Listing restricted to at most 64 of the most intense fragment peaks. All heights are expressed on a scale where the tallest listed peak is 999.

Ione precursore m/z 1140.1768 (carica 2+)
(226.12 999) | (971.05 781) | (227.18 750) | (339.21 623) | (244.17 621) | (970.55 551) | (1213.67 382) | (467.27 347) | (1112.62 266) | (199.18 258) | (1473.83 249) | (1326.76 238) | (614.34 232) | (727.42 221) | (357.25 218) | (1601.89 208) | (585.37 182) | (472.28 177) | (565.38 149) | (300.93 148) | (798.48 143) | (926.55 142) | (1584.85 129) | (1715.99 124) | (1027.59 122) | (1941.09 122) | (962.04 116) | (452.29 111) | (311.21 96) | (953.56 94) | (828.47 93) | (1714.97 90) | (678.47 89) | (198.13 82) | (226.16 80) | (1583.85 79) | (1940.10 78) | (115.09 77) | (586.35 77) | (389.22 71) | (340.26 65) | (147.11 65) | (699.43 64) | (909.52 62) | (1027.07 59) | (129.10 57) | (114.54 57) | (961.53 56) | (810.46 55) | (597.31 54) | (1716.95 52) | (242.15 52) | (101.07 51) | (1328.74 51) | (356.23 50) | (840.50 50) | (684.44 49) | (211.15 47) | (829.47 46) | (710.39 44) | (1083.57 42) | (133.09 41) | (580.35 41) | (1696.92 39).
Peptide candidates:
1) LLIPQIQFLTWQNVLDLPK: high, 99%
Chemical formula: C110H175N25O27 | Monoisotopic mass: 2278.3089 Da | Share of listed intensity explained: 83% | Backbone bonds with an ion: 16 of 18 | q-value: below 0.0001 | Species: Leuconostoc gelidum
Annotated peaks:
| m/z | ion |
|---|---|
| 147.11 | y1 |
| 244.17 | y2 |
| 357.25 | y3 |
| 472.28 | y4 |
| 585.37 | y5 |
| 684.44 | y6 |
| 798.48 | y7 |
| 926.55 | y8 |
| 1112.62 | y9 |
| 1213.67 | y10 |
| 1326.76 | y11 |
| 1473.83 | y12 |
| 1601.89 | y13 |
| 1714.97 | y14 |
| 1940.10 | y16 |
| 970.55 | y16++ |
| 227.18 | b2 |
| 340.26 | b3 |
| 565.38 | b5 |
| 129.10 | y1-H2O |
| 226.16 | y2-H2O |
| 909.52 | y8-NH3 |
| 1584.85 | y13-NH3 |
| 962.04 | y16-NH3++ |
| 199.18 | a2 |
| 198.13 | int. PQ-CO |
| 211.15 | int. IP |
| 226.12 | int. PQ |
| 242.15 | int. QI |
| 339.21 | int. IPQ |
| 389.22 | int. IQF |
| 452.29 | int. LIPQ |
| 467.27 | int. PQIQ |
| 614.34 | int. PQIQF |
| 727.42 | int. PQIQFL |
| 101.07 | Imm-Q |
| 971.05 | y16++ 13C |
| 1941.09 | y16 13C |

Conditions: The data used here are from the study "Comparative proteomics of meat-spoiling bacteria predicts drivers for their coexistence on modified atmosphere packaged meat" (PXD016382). Conditions of this sample: material: bacterial cells; medium: meat simulation medium; time: exponential growth phase. Peptides were produced with trypsin as the protease. Instrument = Q Exactive HF-X; fragmentation = HCD.